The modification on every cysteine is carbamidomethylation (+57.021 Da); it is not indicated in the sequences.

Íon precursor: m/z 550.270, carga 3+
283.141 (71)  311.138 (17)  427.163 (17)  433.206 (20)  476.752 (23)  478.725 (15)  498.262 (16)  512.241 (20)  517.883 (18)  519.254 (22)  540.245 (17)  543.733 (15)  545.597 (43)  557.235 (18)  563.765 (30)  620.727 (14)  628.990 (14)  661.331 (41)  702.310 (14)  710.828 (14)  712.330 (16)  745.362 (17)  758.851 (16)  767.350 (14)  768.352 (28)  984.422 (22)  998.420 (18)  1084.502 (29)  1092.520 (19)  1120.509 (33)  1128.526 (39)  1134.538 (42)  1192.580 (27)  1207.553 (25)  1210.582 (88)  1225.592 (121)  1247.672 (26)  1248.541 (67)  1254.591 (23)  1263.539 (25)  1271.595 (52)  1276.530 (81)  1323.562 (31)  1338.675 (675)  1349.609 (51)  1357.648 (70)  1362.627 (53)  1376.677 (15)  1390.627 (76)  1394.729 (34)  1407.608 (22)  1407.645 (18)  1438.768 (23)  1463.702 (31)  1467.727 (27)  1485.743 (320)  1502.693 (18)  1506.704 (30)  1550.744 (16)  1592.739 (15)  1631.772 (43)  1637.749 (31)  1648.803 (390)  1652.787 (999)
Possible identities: unassigned
Neutral mass: 1647.788 Da

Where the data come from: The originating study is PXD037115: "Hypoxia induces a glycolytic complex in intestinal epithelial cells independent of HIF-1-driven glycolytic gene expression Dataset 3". Species: Homo sapiens. Caco-2 lysates (1 mg protein) co-immunoprecipitated with Protein A agarose, on-bead digestion, C18 stagetip desalting; Evosep One, 8 cm C18 column, 33 samples/day gradient; Bruker timsTOF Pro, positive mode, PASEF. Recorded for this sample: strain: Caco-2; material: cells. Proteolysis: trypsin. The peak lists were processed by MaxQuant, which moves fragments of known charge to their 1+ m/z.